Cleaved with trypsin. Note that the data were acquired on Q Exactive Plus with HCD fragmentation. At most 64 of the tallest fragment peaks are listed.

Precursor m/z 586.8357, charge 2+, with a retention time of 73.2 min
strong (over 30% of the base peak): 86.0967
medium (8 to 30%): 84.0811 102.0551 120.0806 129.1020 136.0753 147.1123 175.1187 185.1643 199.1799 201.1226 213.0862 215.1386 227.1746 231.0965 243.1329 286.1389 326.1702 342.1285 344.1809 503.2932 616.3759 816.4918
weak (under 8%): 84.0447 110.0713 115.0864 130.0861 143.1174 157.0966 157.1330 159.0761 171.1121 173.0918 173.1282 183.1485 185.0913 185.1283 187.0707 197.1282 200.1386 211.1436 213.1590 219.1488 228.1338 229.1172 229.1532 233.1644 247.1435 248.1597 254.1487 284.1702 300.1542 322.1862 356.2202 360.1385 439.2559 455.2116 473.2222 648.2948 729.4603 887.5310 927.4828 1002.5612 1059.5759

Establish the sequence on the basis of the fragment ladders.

The precursor appears at m/z 586.8357 with charge 2+; its neutral mass is 1171.657 Da.

The y series is read from the C-terminus and starts from water plus a proton (19.018):
y1 175.1187: +156.1009 = R
y? 503.2932: +328.1745 = residues left unassigned
y? 616.3759: +113.0827 = L/I
y? 729.4603: +113.0844 = L/I
y? 816.4918: +87.0315 = S
y? 887.5310: +71.0392 = A
y? 1002.5612: +115.0302 = D
y? 1059.5759: +57.0147 = G
The whole peptide (MH+) lies 113.09 above the last y ion, matching L/I

We read the b series from the N-terminus, starting from a proton (1.007):
b2 171.1121: +170.1048 = a gap that could be A + V, or G + L/I
b3 286.1389: +115.0268 = D

From these steps alone: LGDASLL[gap 328.1745]R. L = Leu or Ile.

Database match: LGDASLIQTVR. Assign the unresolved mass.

The gap of 328.1745 is QTV, calculated 328.175.
The peptide's calculated mass is 1171.656 Da.

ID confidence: very high, 99%
Identified fragments: 86.0967 immonium L/I | 175.1187 y1 | 616.3759 y5 | 816.4918 y7 | 286.1389 b3 | 503.2932 y4 | 729.4603 y6 | 171.1121 b2 | 1059.5759 y10 | 143.1174 a2 | 887.5310 y8 | 84.0447 immonium Q-NH3 | 1002.5612 y9